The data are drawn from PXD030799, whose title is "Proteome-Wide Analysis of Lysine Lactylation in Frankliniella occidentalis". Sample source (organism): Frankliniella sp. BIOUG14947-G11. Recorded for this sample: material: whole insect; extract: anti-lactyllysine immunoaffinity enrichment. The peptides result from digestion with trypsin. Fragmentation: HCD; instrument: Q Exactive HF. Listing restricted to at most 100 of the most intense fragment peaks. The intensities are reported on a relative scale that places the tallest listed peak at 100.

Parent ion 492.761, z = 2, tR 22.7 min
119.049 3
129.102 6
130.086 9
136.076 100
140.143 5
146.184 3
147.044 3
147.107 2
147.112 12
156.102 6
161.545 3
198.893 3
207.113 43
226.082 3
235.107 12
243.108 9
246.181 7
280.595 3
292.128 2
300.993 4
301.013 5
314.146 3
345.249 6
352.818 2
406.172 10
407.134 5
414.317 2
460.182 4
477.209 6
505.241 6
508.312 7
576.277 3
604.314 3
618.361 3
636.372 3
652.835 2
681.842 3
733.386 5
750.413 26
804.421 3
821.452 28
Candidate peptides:
* YANQYVVK: 99%
Mods: none | Share of listed intensity explained: 82% | Backbone bonds with an ion: 7 of 7 | Neutral mass: 983.507 Da | Peptide ends: one end was not made by the enzyme
Identified fragments: 147.112: y_1; 246.181: y_2; 345.249: y_3; 508.312: y_4; 636.372: y_5; 750.413: y_6; 821.452: y_7; 235.107: b_2; 477.209: b_4; 129.102: y_1-H2O; 130.086: y_1-NH3; 733.386: y_6-NH3; 804.421: y_7-NH3; 460.182: b_4-NH3; 207.113: a_2; 243.108: internal NQ; 292.128: internal QY; 314.146: internal ANQ; 406.172: internal NQY; 505.241: internal NQYV; 136.076: imm. Y